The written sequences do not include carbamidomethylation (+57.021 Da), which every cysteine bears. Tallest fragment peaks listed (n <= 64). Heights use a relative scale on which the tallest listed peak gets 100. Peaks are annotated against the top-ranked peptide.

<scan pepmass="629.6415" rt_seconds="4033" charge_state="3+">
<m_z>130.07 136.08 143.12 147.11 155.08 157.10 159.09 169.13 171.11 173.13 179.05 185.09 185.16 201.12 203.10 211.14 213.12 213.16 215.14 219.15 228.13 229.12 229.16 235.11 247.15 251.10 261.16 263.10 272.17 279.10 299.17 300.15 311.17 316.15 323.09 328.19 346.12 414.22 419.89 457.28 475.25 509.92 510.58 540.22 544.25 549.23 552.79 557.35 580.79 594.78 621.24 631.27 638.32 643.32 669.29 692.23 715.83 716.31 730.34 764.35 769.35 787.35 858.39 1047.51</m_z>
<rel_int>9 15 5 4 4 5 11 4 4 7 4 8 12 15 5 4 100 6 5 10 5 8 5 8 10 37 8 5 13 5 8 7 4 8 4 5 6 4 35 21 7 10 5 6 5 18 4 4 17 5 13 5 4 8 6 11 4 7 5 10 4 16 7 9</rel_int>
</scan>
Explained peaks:
457.28 → y4
787.35 → b7
159.09 → W immonium
261.16 → y2
716.31 → b6
346.12 → b3
203.10 → a2
147.11 → y1
769.35 → b7-H2O
Match: TEDLWAALEAGSGEPVNK
Match confidence: good, 90%
Molecular formula: C82H127N21O30
Calculated mass: 1885.9058 Da
Error: -1.6 ppm
Share of listed intensity explained: 13%
Bond coverage: 6 of 17
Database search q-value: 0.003
Precursor neutral mass: 1885.903 Da

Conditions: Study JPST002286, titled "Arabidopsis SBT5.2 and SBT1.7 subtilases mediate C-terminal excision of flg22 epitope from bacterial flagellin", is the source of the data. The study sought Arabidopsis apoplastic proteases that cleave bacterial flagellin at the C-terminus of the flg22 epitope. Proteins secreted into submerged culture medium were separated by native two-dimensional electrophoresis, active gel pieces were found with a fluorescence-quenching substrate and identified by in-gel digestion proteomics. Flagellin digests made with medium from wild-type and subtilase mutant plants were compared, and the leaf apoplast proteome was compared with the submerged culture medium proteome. Conditions of this sample: organism: Arabidopsis thaliana; strain: Columbia; material: leaf apoplastic fluid; genotype: wild type; extract: Lys-C/trypsin digest. Digestion: trypsin. The measurements used Q Exactive as the mass spectrometer and HCD for fragmentation.